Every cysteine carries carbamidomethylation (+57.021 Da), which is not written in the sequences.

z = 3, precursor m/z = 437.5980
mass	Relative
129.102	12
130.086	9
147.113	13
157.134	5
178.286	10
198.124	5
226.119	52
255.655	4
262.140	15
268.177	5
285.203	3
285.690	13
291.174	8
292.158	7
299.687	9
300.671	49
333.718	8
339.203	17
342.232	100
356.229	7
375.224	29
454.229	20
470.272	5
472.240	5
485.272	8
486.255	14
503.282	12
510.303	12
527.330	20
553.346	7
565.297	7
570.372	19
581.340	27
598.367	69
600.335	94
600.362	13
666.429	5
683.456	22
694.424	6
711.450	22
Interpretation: KRIEAIPQIDK - 99%
Mods: none | Intensity explained: 78% | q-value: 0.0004 | Organism: Schistosoma japonicum | Residues the ladder does not order: K1-R2, I3-E4
Peak labels: y1 +K 147.113, y2 +D 262.140, y3 +I 375.224, y4 +Q 503.282, y5 +P 600.335, y5^2+ 300.671, b2 +KR 285.203, b4 +IE 527.330, b5 +A 598.367, b5^2+ 299.687, b6 +I 711.450, b6^2+ 356.229, y1-18 129.102, y1-17 130.086, y4-18 485.272, y4-17 486.255, y5-17^2+ 292.158, b2-17 268.177, b4-17 510.303, b4-17^2+ 255.655, b5-17 581.340, b5-17^2+ 291.174, b6-17 694.424, a5 570.372, a6 683.456, int(PQ-28) 198.124, int(PQ) 226.119, int(IPQ) 339.203, int(PQID) 454.229, int(RIEA) 470.272

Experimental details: Organism: Escherichia coli. Anti-FLAG pulldown with TEV elution; sulfo-SDA crosslinking (50-1000 µM) with UV stimulation at 365 nm; LysC/trypsin digestion; Superdex peptide SEC fractionation; nanoLC on 50 cm EASY-Spray C18; Orbitrap Fusion Lumos DDA with HCD; xiSEARCH. Experimental condition: run type: fraction series; strain: K12; material: affinity pull-down eluate from cell lysate; genotype: SPA-tagged nusG; treatment: anti-FLAG pull-down, bait NusG; extract: sulfo-SDA crosslinked tryptic peptides, peptide size exclusion fraction; fraction: SEC fraction 10. Enzyme: trypsin. The mass spectrometer used for acquisition was Orbitrap Fusion Lumos.